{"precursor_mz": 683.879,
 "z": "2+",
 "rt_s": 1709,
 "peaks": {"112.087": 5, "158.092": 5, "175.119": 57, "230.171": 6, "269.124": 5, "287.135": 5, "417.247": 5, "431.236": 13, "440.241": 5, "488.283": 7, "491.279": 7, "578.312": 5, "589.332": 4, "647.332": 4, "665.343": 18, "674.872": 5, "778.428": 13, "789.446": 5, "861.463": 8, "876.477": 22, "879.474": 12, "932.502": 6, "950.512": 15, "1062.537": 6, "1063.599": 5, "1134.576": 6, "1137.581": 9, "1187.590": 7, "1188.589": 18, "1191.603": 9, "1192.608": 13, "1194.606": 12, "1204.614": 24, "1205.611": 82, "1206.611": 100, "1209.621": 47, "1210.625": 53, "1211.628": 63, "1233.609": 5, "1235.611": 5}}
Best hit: (+304.21)-GESSLTALER
Estimated probability: 99%
Modified residues: a TMTpro tag on the N-terminus
Formula: C51[13C]7H100N14[15N]2O21
Calculated monoisotopic mass: 1365.7424 Da
Explained intensity: 30%
Bond coverage: 8 of 9
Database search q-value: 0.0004
Protein: Cell division cycle-associated protein 2 (CDCA2, Q69YH5)
Precursor neutral mass: 1365.743 Da
Order not shown by the fragments: G1-E2
Assignments: 175.12 is y1+, 417.25 is y3+, 488.28 is y4+, 589.33 is y5+, 789.45 is y7+, 876.48 is y8+, 491.28 is b2+, 578.31 is b3+, 665.34 is b4+, 778.43 is b5+, 879.47 is b6+, 950.51 is b7+, 1063.60 is b8+, 158.09 is y1-NH3+, 287.14 is y2-NH3+, 647.33 is b4-H2O+, 861.46 is b6-H2O+, 932.50 is b7-H2O+, 674.87 is precursor-H2O++, 112.09 is imm. R-NH3

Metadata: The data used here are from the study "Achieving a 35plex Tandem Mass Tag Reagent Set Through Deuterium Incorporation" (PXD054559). Organism(s): Homo sapiens. The sample: material: cells. Proteins were subjected to digestion with trypsin. The data were collected using HCD fragmentation.